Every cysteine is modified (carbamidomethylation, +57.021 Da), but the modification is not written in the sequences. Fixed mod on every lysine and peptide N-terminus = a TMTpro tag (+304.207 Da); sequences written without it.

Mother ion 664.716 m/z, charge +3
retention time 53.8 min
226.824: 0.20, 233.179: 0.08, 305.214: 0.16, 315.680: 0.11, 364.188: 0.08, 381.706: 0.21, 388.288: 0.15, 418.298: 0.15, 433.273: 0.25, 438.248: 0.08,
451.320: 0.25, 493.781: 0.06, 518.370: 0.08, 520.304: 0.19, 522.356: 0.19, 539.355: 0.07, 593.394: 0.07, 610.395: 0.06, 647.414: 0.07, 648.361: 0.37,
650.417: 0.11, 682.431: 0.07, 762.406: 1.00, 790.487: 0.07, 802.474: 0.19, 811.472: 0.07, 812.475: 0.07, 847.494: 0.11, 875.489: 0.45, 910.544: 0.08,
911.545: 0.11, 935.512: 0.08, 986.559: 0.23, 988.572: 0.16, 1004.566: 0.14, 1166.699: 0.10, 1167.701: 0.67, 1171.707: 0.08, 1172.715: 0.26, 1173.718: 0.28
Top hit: GASQNIIPSST[Dehydrated]GAAK [low, 45%] / GASQNIIPSS[Dehydrated]TGAAK [very low, 35%] / GASQNIIPS[Dehydrated]STGAAK [very low, 5%]
Matched peaks (top candidate): {"451.320": "y1 +K", "522.356": "y2 +A", "593.394": "y3 +A", "650.417": "y4 +G", "1004.566": "y8", "433.273": "b2 +GA", "520.304": "b3 +S", "648.361": "b4 +Q", "762.406": "b5 +N", "875.489": "b6 +I", "988.572": "b7 +I", "802.474": "y6-H2O", "986.559": "y8-H2O", "493.781": "y8-H2O²⁺", "847.494": "a6", "305.214": "intact tag"}

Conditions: Cleaved with trypsin. Spectra from Orbitrap Fusion Lumos.